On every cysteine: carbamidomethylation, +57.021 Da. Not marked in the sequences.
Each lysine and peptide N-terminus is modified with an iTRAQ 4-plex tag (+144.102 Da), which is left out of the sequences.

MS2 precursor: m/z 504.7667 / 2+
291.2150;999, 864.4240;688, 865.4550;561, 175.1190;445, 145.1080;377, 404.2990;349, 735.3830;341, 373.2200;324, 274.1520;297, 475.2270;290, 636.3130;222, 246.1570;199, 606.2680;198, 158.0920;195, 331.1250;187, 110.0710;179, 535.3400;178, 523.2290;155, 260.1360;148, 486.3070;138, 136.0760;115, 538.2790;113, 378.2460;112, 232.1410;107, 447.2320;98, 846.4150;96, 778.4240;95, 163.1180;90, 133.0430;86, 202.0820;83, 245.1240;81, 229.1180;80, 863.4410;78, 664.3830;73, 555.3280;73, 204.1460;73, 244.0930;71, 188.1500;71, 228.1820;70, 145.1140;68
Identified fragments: 133.04 (C(cam) immonium) | 145.11 (tag ion) | 158.09 (y1-NH3) | 175.12 (y1) | 245.12 (y2-NH3) | 246.16 (a1) | 274.15 (b1) | 373.22 (b2) | 486.31 (b3) | 523.23 (y4) | 636.31 (y5) | 735.38 (y6)
Peptide candidates:
1. EVICTSR: 98%
Chemical formula: C38[13C]3H73N12[15N]O14S | Theoretical neutral mass: 1007.5192 Da | Precursor error: -0.3 ppm | Matched intensity: 35% | Backbone bonds with an ion: 4 of 6 | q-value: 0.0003 | Protein match: U6 snRNA-associated Sm-like protein LSm4 (Lsm4, Q9QXA5) | Species: Mus musculus

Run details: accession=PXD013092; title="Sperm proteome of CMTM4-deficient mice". The sample was obtained from Mus musculus. The sample: material: sperm; itraq mix: Cmtm4 knockout and wild type. Digestion: trypsin. Recorded on Q Exactive.